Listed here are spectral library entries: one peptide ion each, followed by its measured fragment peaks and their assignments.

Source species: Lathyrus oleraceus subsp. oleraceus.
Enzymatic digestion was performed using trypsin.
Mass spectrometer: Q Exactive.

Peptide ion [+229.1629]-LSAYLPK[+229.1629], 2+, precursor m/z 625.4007
1) 110.071 (3)
2) 112.087 (1)
3) 120.081 (3)
4) 136.076 (9) <immonium Y>
5) 156.114 (1)
6) 158.092 (1)
7) 167.081 (1)
8) 171.113 (1)
9) 173.128 (1)
10) 173.149 (6)
11) 175.119 (5)
12) 175.156 (1)
13) 186.153 (5)
14) 188.160 (3)
15) 226.118 (1)
16) 229.167 (2)
17) 230.170 (72) <tag ion>
18) 247.197 (2)
19) 248.181 (3)
20) 253.244 (100)
21) 255.250 (80)
22) 257.257 (47)
23) 259.272 (27)
24) 269.181 (1)
25) 273.212 (2)
26) 277.118 (1)
27) 278.390 (1)
28) 301.207 (2)
29) 304.129 (1) <int SAY-18>
30) 309.228 (1)
31) 315.259 (12) <a1>
32) 316.198 (2)
33) 322.140 (3) <int SAY>
34) 340.773 (1)
35) 343.254 (12) <b1>
36) 351.312 (2)
37) 358.229 (2)
38) 372.244 (2)
39) 374.224 (2)
40) 376.275 (14) <y1>
41) 386.262 (1)
42) 400.276 (2)
43) 402.291 (2) <a2>
44) 407.228 (1)
45) 412.276 (1) <b2-18>
46) 413.235 (3)
47) 429.284 (1)
48) 430.286 (16) <b2>
49) 443.281 (4)
50) 445.296 (1)
51) 459.057 (1)
52) 472.327 (2)
53) 473.257 (3)
54) 473.329 (67) <y2>
55) 483.313 (2) <b3-18>
56) 484.309 (1)
57) 495.588 (1)
58) 501.323 (24) <b3>
59) 510.126 (1)
60) 512.301 (2)
61) 518.351 (2)
62) 586.373 (2)
63) 586.415 (6) <y3>
64) 595.356 (2)
65) 635.417 (4)
66) 636.391 (13) <a4>
67) 637.412 (4)
68) 663.397 (2)
69) 664.387 (37) <b4>
70) 670.408 (4)
71) 712.487 (2)
72) 720.384 (2)
73) 735.441 (2)
74) 749.474 (10) <y4>
75) 777.473 (14) <b5>
76) 811.339 (2)
77) 813.311 (2)
78) 907.544 (4) <y6>
79) 962.234 (2)
80) 1093.673 (2)
81) 1094.667 (5)
82) 1151.722 (2)
83) 1249.789 (23) <precursor>
Estimated confidence: 99%

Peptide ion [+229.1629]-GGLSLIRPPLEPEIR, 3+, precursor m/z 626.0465
1) 110.072 (11)
2) 112.087 (14) <immonium R-17>
3) 115.087 (10)
4) 116.070 (6)
5) 120.081 (6)
6) 136.076 (19)
7) 157.109 (5) <y1-18>
8) 158.092 (13) <y1-17>
9) 173.149 (4)
10) 175.119 (57) <y1>
11) 183.149 (7) <int PL-28>
12) 186.153 (5)
13) 199.108 (7) <int EP-28>
14) 207.124 (4)
15) 211.144 (6) <int PL>
16) 227.102 (17) <int EP>
17) 230.170 (56) <tag ion>
18) 235.118 (8)
19) 248.181 (5)
20) 253.166 (13)
21) 253.249 (100)
22) 255.255 (91)
23) 257.261 (78)
24) 259.267 (70)
25) 271.176 (17) <y2-17>
26) 287.192 (6) <b1>
27) 288.203 (90) <y2>
28) 308.197 (6) <int PPL>
29) 311.219 (10)
30) 315.259 (7)
31) 338.134 (3)
32) 340.186 (13) <int PLE>
33) 343.254 (12)
34) 344.213 (12) <b2>
35) 349.243 (4)
36) 375.311 (6)
37) 376.275 (14)
38) 377.238 (7)
39) 409.244 (7)
40) 429.302 (12) <a3>
41) 437.239 (22) <int PPLE>
42) 455.334 (3)
43) 457.297 (20) <b3>
44) 497.272 (13) <y4-17>
45) 514.298 (54) <y4>
46) 516.335 (6) <a4>
47) 526.236 (7)
48) 526.319 (15) <b4-18>
49) 544.329 (60) <b4>
50) 569.276 (4)
51) 597.271 (17)
52) 629.418 (17) <a5>
53) 635.337 (5)
54) 639.402 (10) <b5-18>
55) 643.339 (7) <y5>
56) 657.413 (56) <b5>
57) 663.335 (7) <int PPLEPE>
58) 710.356 (16)
59) 756.424 (9) <y6>
60) 770.497 (16) <b6>
61) 787.523 (13)
62) 853.477 (30) <y7>
63) 859.497 (8)
64) 890.496 (4)
65) 898.604 (7) <a7>
66) 909.571 (20) <b7-17>
67) 926.599 (35) <b7>
68) 933.509 (9) <y8-17>
69) 938.465 (10)
70) 950.530 (86) <y8>
71) 962.602 (4)
72) 1006.625 (8) <b8-17>
73) 1023.650 (4) <b8>
74) 1049.648 (17)
75) 1089.602 (7) <y9-17>
76) 1093.629 (5)
77) 1159.687 (3)
78) 1177.712 (10)
79) 1186.695 (5)
80) 1202.690 (6) <y10-17>
81) 1205.697 (4)
82) 1205.791 (25) <a10>
83) 1206.707 (10)
84) 1233.788 (20) <b10>
85) 1283.749 (6)
86) 1334.835 (43) <a11>
87) 1362.830 (66) <b11>
88) 1402.811 (5) <y12-17>
89) 1403.804 (14)
90) 1405.818 (5)
91) 1430.798 (4)
92) 1432.795 (5)
93) 1433.810 (9)
94) 1459.891 (7) <b12>
95) 1560.931 (52) <a13>
96) 1588.927 (36) <b13>
97) 1646.961 (6)
98) 1718.993 (33)
99) 1721.002 (13)
100) 1876.120 (47) <precursor>
Estimated confidence: 99%

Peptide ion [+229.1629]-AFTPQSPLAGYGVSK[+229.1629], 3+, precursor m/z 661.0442
1) 110.071 (3)
2) 115.087 (6)
3) 116.071 (1)
4) 119.049 (1)
5) 120.081 (4) <immonium F>
6) 136.076 (23) <immonium Y>
7) 157.097 (3) <int GV>
8) 173.150 (3)
9) 175.119 (3)
10) 175.156 (1)
11) 183.149 (24) <int PL-28>
12) 185.092 (4) <int SP>
13) 185.128 (1) <int LA>
14) 186.153 (2)
15) 188.160 (2)
16) 193.097 (6) <int GY-28>
17) 207.124 (1)
18) 211.144 (15) <int PL>
19) 221.092 (5) <int GY>
20) 226.118 (12) <int PQ>
21) 230.170 (43) <tag ion>
22) 248.180 (3)
23) 253.248 (58)
24) 255.253 (48)
25) 257.262 (36)
26) 259.267 (28)
27) 268.129 (1)
28) 273.212 (7) <a1>
29) 278.113 (7) <int GYG>
30) 280.166 (2) <int SPL-18>
31) 282.181 (7) <int PLA>
32) 295.140 (11) <int PQS-18>
33) 296.124 (2)
34) 298.176 (6) <int SPL>
35) 301.207 (20) <b1>
36) 301.243 (1)
37) 311.208 (1)
38) 313.150 (5) <int PQS>
39) 333.155 (2)
40) 339.202 (3) <int PLAG>
41) 349.151 (2) <int AGYG>
42) 351.311 (2)
43) 376.275 (28) <y1>
44) 393.249 (1)
45) 408.228 (2)
46) 414.292 (1)
47) 420.281 (6) <a2>
48) 426.234 (1) <int QSPL>
49) 445.297 (1) <y2-18>
50) 448.275 (33) <b2>
51) 457.326 (1)
52) 462.304 (1)
53) 463.307 (64) <y2>
54) 474.271 (1)
55) 505.297 (12)
56) 505.333 (2)
57) 521.329 (11) <a3>
58) 531.313 (14) <b3-18>
59) 543.333 (2)
60) 548.320 (2)
61) 549.323 (100) <b3>
62) 562.376 (16) <y3>
63) 577.348 (1)
64) 584.373 (1)
65) 600.370 (6)
66) 618.388 (1)
67) 619.397 (50) <y4>
68) 621.335 (1)
69) 628.369 (4) <b4-18>
70) 645.391 (3)
71) 663.403 (11)
72) 713.416 (1)
73) 746.441 (11) <a5>
74) 756.426 (4) <b5-18>
75) 773.435 (1)
76) 774.434 (36) <b5>
77) 782.460 (12) <y5>
78) 825.452 (6)
79) 826.430 (1)
80) 833.471 (12) <a6>
81) 839.481 (26) <y6>
82) 843.456 (55) <b6-18>
83) 861.466 (46) <b6>
84) 910.518 (13) <y7>
85) 940.508 (11) <b7-18>
86) 958.522 (6) <b7>
87) 1023.604 (2) <y8>
88) 1043.611 (1) <a8>
89) 1071.600 (6) <b8>
90) 1142.649 (2) <b9>
91) 1199.657 (2) <b10>
Estimated confidence: 99%